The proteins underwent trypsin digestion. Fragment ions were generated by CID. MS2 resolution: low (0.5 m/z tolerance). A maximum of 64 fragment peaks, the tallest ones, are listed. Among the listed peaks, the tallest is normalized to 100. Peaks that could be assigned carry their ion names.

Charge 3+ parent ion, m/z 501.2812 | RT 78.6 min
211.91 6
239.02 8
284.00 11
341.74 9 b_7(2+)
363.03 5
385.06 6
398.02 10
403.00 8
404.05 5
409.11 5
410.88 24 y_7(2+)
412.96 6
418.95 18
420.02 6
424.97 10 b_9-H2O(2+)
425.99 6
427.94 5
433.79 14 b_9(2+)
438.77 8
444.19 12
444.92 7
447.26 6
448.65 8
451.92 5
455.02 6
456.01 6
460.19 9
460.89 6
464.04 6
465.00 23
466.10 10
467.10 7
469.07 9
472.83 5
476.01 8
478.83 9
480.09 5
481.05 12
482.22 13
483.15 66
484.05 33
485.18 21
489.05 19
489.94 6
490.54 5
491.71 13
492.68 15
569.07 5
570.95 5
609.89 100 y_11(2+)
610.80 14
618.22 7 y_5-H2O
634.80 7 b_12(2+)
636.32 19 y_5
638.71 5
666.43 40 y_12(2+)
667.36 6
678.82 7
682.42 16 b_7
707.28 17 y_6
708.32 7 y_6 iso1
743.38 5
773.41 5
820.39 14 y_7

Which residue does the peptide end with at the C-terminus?
Lysine (K).

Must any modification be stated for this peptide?
Yes, it is modified: carbamidomethylation on C10.

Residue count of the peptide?
Number of residues: 14.

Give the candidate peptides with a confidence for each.
GLIPSTILAC[Carbamidomethyl]LESK
Probability correct: 0.99

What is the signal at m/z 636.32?
That's y_5 at m/z 636.32, in other words the last 5 residues (CLESK), charge 1+.